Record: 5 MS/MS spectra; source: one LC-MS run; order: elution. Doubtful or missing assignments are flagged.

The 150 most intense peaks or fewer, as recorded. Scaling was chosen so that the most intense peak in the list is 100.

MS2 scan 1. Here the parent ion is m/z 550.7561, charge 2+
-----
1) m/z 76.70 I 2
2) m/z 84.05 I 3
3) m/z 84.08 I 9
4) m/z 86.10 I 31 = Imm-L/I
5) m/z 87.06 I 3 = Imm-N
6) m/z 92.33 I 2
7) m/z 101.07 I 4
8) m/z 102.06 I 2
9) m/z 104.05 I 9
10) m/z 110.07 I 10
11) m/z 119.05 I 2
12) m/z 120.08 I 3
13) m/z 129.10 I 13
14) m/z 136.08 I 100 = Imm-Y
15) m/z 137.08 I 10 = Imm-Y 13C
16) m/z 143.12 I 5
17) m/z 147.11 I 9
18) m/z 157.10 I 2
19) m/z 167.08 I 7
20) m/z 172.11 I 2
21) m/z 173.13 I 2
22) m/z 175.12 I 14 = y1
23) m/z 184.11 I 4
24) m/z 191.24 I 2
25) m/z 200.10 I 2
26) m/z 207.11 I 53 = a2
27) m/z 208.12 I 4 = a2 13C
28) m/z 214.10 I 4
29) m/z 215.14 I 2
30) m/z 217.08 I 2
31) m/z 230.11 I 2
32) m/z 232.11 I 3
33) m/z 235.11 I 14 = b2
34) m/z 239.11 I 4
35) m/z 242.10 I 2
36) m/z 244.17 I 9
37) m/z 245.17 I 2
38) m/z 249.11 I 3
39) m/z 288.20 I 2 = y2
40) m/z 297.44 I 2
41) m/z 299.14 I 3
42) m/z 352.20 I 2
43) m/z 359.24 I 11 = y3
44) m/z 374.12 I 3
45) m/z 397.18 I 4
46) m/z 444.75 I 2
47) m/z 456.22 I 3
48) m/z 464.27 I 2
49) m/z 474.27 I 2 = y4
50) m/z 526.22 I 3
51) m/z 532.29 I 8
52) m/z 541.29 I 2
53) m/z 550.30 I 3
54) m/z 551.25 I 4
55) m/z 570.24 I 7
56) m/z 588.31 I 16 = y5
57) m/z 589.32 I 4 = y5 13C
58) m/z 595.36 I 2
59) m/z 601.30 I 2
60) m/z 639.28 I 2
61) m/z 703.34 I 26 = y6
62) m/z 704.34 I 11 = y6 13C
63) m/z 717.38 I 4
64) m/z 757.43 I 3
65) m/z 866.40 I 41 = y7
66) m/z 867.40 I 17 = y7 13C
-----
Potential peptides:
1) AYYDNDALR	99%
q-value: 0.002
Protein match: Solute carrier organic anion transporter family member 2A1 (Slco2a1, Q9EPT5)
Protein's organism: Mus musculus
Residues the ladder does not order: A1-Y2

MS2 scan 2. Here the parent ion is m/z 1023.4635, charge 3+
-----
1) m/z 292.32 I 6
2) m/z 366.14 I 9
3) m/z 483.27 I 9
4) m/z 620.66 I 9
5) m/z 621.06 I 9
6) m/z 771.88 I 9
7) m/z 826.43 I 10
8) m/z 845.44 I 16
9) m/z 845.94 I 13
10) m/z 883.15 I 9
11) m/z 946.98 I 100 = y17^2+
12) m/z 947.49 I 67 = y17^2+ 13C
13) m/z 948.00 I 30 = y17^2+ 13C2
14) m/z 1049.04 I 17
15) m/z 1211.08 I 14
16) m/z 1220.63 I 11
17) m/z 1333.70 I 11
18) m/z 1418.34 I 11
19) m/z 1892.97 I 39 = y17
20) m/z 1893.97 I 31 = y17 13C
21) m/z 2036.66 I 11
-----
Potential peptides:
1) EPSETPDQC(cam)MTADETRNLQSVDM(ox)KIGV selected as M+1	25%
2) EPSETPDQC(cam)M(ox)TADETRNLQSVDMKIGV selected as M+1	10%

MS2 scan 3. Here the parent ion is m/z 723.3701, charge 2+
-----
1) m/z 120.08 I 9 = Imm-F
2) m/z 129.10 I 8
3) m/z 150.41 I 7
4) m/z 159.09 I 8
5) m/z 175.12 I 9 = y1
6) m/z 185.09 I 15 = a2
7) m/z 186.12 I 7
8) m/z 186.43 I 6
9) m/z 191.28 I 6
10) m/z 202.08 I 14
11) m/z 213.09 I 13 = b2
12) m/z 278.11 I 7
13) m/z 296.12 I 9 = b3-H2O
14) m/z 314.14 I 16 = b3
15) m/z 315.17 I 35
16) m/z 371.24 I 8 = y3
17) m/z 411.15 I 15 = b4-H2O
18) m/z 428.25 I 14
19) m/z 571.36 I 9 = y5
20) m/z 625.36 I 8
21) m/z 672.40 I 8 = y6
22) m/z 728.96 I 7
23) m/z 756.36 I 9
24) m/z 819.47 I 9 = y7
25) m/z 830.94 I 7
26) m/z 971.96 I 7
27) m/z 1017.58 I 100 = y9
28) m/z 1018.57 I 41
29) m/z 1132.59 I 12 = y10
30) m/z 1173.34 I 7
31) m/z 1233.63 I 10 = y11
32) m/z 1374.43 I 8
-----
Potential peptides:
1) DPTDPTFTSLPVR	99%
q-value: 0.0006
Protein match: Embigin (Emb, P21995)
Protein's organism: Mus musculus
Residues the ladder does not order: D1-P2, P5-T6, S9-L10, P11-V12

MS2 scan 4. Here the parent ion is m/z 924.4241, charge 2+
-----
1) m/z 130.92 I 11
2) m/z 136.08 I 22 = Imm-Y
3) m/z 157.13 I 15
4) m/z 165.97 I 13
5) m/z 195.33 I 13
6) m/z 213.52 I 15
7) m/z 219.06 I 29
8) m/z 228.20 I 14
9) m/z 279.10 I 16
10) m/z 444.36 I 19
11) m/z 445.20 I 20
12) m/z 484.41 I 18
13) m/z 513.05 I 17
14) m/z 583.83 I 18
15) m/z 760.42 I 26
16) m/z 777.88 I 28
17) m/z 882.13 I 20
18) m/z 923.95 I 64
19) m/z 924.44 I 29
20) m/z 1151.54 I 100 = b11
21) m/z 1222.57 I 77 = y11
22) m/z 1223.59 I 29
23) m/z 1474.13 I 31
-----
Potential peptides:
1) SSSTPYAGRMLENSGC(cam)K selected as M+3	60%

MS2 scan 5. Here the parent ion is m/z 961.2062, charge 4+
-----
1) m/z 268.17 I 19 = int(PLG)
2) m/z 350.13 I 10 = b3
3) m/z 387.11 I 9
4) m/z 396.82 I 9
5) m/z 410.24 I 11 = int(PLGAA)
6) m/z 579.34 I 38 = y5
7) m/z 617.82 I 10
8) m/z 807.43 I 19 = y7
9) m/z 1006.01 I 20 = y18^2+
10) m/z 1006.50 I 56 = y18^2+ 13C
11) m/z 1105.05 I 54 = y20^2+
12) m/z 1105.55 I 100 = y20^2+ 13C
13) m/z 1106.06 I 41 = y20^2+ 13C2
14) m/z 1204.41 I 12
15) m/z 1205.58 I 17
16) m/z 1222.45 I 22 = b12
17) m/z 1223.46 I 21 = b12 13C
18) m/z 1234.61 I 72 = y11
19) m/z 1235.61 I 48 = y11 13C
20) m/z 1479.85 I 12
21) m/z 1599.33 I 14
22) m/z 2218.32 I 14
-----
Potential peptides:
1) GYEWDAGDADAAPLGAAPTPGIFSFQPESNPMPAVHR selected as M+2	60%

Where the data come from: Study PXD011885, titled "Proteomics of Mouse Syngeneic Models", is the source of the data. Sample species: Mus musculus. Lysis in 100 mM sodium carbonate; 20,000 g pellet as membrane fraction solubilised in RIPA; FASP digestion with trypsin/LysC; nano-LC C18 EASY-Spray column on Q Exactive, label-free (LFQ). The sample: strain: RENCA; tumor type: renal cancer; extract: membrane-enriched fraction. Protein digestion was performed with trypsin. Which instrument and fragmentation? Q Exactive and HCD.